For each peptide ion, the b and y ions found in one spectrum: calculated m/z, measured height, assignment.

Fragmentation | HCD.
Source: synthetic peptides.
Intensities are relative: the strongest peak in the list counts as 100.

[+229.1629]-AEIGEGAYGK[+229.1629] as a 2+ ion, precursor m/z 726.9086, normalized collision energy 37
301.207	43	b1
376.276	24	y1
430.250	100	b2
433.297	35	y2
543.334	37	b3
596.361	36	y3
600.355	12	b4
667.398	14	y4
724.419	45	y5
729.398	32	b5
786.419	25	b6
853.462	12	y6
857.457	35	b7
910.483	55	y7
1020.520	20	b8
1023.567	25	y8
1077.541	10	b9

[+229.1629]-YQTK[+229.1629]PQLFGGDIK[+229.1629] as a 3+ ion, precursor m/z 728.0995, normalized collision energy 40
376.276	74	y1
393.234	38	b1
489.360	100	y2
489.795	6	y7 2+
490.302	41	b4 2+
521.292	37	b2
538.829	5	b5 2+
602.350	10	y9 2+
602.858	70	b6 2+
622.340	24	b3
659.400	30	b7 2+
661.408	17	y4
718.430	60	y5
732.934	10	b8 2+
761.445	7	b9 2+
780.979	6	y10 2+
789.956	4	b10 2+
831.503	6	y11 2+
847.469	37	b11 2+
865.498	49	y6
895.532	8	y12 2+
904.011	5	b12 2+
978.582	26	y7
979.598	25	b4
1106.641	5	y8
1203.693	69	y9
1204.709	39	b6
1317.793	4	b7
1693.931	3	b11

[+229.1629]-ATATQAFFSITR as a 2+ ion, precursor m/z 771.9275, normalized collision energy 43
175.119	100	y1
276.167	23	y2
301.207	73	b1
389.251	13	y3
402.255	57	b2
473.292	50	b3
476.283	16	y4
574.340	41	b4
623.351	12	y5
702.398	74	b5
770.420	10	y6
773.435	96	b6
841.457	15	y7
920.504	32	b7
969.515	11	y8
1067.572	6	b8
1070.563	14	y9
1141.600	12	y10
1154.604	7	b9
1242.648	18	y11

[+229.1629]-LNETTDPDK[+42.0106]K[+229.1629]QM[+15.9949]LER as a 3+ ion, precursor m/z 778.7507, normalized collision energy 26
175.119	5	y1
343.254	3	b1
457.297	1	b2
586.340	3	b3
610.355	19	y7 2+
687.387	1	b4
716.395	100	y9 2+
788.435	1	b5
821.956	2	b10 2+
874.956	1	y12 2+
885.986	2	b11 2+
903.462	55	b6
996.499	1	y14 2+
1080.567	3	b14 2+
1115.542	6	b8

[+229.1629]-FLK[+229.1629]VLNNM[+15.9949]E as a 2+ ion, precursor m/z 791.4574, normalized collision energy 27
295.096	23	y2
377.239	45	b1
409.139	29	y3
473.828	43	b4 2+
490.323	23	b2
523.182	21	y4
530.370	75	b5 2+
587.392	57	b6 2+
636.266	8	y5
644.413	92	b7 2+
717.931	100	b8 2+
847.581	28	b3
946.649	25	b4
1059.733	33	b5
1092.592	13	y7
1173.776	14	b6
1205.676	10	y8
1287.819	12	b7

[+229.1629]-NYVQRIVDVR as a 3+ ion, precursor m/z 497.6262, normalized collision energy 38
175.119	17	y1
274.187	100	y2
344.213	6	b1
389.214	2	y3
445.756	11	b5 2+
488.283	4	y4
502.298	3	b6 2+
507.276	13	b2
551.832	5	b7 2+
601.367	3	y5
606.345	8	b3
609.346	79	b8 2+
658.880	2	b9 2+
734.403	2	b4

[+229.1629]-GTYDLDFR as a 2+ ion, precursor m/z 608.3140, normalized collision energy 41
175.119	25	y1
287.192	6	b1
322.187	100	y2
388.239	8	b2
437.214	1	y3
550.298	8	y4
551.303	7	b3
665.325	3	y5
666.330	41	b4
779.414	3	b5
828.389	1	y6
894.441	16	b6

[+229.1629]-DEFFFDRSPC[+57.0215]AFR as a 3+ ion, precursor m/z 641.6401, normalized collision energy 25
175.119	20	y1
447.224	100	y7 2+
593.790	20	b7 2+
650.308	20	y5
725.340	20	y11 2+
789.862	20	y12 2+
801.366	40	b11 2+
874.901	40	b12 2+
1030.472	40	b6

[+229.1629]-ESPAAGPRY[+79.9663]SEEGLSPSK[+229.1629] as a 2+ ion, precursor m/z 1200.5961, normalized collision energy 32
359.213	19	b1
376.276	35	y1
446.245	23	b2
560.361	100	y3
614.335	18	b4
647.393	46	y4
685.372	19	b5
742.393	11	b6
817.498	36	y6
858.414	10	y13 2+
877.403	9	b14 2+
893.932	13	y14 2+
929.451	11	y15 2+
946.541	20	y7
977.977	41	y16 2+
1012.962	9	b17 2+
1021.493	74	y17 2+
1583.694	22	b12
1715.820	9	y13

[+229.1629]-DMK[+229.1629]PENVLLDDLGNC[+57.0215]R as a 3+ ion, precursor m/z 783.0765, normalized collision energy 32
175.119	17	y1
345.197	25	b1
417.251	26	b3 2+
465.778	5	b4 2+
476.238	6	b2
506.214	8	y4
530.299	28	b5 2+
587.321	47	b6 2+
619.298	75	y5
636.855	62	b7 2+
693.397	64	b8 2+
734.325	37	y6
749.939	31	b9 2+
807.452	50	b10 2+
833.496	9	b3
849.352	24	y7
864.966	100	b11 2+
921.508	6	b12 2+
936.496	7	y14 2+
950.018	7	b13 2+
962.436	26	y8
1002.016	13	y15 2+
1075.520	29	y9
1174.589	8	y10
1288.631	8	y11
1514.727	13	y13

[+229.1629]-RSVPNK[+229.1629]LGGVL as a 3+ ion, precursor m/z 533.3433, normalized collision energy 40
132.102	32	y1
193.639	14	b1 2+
231.170	15	y2
237.155	28	b2 2+
286.690	10	b3 2+
335.216	6	b4 2+
386.271	8	b1
392.237	14	b5 2+
473.303	6	b2
513.829	4	y8 2+
563.363	3	y9 2+
570.866	41	b6 2+
572.372	11	b3
606.879	6	y10 2+
627.408	14	b7 2+
655.919	30	b8 2+
669.424	1	b4
684.430	100	b9 2+
733.964	8	b10 2+
783.467	7	b5
815.555	4	y6
929.598	3	y7
1026.651	7	y8
1125.719	1	y9
1212.751	1	y10

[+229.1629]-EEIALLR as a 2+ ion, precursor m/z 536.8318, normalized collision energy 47
175.119	100	y1
288.203	10	y2
359.213	25	b1
401.287	5	y3
472.324	8	y4
488.255	87	b2
585.408	13	y5
601.339	69	b3
672.377	69	b4
714.451	9	y6
785.461	8	b5

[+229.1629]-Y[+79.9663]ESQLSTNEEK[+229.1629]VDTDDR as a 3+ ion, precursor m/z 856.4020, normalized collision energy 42
175.119	67	y1
290.146	100	y2
405.173	4	y3
473.200	19	b1
506.221	35	y4
539.291	3	y7 2+
602.242	17	b2
603.812	3	y8 2+
621.247	8	y5
689.274	10	b3
720.316	6	y6
817.333	25	b4
875.936	2	y13 2+
924.445	3	b11 2+
930.417	9	b5
983.482	2	y15 2+
1031.493	2	b13 2+
1139.530	2	b15 2+
1449.702	2	y10